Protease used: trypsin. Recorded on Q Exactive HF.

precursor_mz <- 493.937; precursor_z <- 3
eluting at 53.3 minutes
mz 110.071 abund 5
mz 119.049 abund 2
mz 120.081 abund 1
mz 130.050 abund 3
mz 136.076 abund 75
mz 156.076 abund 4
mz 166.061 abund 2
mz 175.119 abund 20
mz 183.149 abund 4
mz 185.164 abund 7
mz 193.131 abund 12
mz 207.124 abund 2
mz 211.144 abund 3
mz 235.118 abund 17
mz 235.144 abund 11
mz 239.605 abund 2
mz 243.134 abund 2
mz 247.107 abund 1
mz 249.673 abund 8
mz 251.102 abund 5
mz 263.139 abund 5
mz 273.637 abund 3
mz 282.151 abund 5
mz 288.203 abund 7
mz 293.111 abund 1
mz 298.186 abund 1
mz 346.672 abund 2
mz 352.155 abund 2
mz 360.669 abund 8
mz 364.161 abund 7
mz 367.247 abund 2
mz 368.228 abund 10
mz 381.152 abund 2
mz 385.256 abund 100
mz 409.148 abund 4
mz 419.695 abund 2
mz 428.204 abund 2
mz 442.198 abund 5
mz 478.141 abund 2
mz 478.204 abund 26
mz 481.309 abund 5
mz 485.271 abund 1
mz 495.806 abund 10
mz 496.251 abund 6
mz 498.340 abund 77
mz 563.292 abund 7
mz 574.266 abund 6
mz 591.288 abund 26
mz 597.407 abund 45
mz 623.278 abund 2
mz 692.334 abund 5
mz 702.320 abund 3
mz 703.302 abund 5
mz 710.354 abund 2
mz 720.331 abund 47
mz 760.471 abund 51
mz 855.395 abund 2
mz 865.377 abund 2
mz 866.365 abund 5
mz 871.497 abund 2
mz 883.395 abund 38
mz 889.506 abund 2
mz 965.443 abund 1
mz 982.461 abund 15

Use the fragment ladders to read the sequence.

Precursor neutral mass is 1478.789 Da (m/z 493.937, charge state 3+).

From the C-terminus, the y series, with water plus one proton (19.018) as its origin:
y1 175.119: +156.101 = R
y2 288.203: +113.084 = L/I
y3 385.256: +97.053 = P
y4 498.340: +113.084 = L/I
y5 597.407: +99.067 = V
y6 760.471: +163.064 = Y
y7 889.506: +129.035 = E
Step from the last y ion to MH+: 590.29 = a gap that this step does not resolve

b series, read from the N-terminus, beginning at a proton (1.007):
b2 235.118: +234.111 = a mass that would fit A + Y, or F + S, or H + P
b3 364.161: +129.043 = E
b4 478.204: +114.043 = N
b5 591.288: +113.084 = L/I
b6 720.331: +129.043 = E
b7 883.395: +163.064 = Y
b8 982.461: +99.066 = V

Result: <234.111>ENLEYVLPLR, incomplete where a mass is shown. L = Leu or Ile.

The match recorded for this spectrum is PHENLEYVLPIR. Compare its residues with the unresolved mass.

- PH: calculated 234.112, observed 234.111
Calculated mass 1478.788 Da; observed 1478.789 Da.

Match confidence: 99%
Annotated peaks:
ion	m/z
y1 +R	175.119
y2 +I	288.203
y3 +P	385.256
y3^2	193.131
y4 +L	498.340
y4^2	249.673
y5 +V	597.407
y6 +Y	760.471
y7 +E	889.506
b2 +PH	235.118
b3 +E	364.161
b4 +N	478.204
b4^2	239.605
b5 +L	591.288
b6 +E	720.331
b6^2	360.669
b7 +Y	883.395
b7^2	442.198
b8 +V	982.461
y3-H2O	367.247
y3-NH3	368.228
y4-NH3	481.309
y7-H2O	871.497
b5-NH3	574.266
b6-H2O	702.320
b6-NH3	703.302
b6-NH3^2	352.155
b7-H2O	865.377
b7-NH3	866.365
b8-NH3	965.443
a2	207.124
a5	563.292
a6	692.334
a7	855.395
internal LP-CO	183.149
internal LP	211.144
internal YV-CO	235.144
internal LE	243.134
internal YV	263.139
internal EY	293.111
internal HEN	381.152
immonium H	110.071
immonium Y	136.076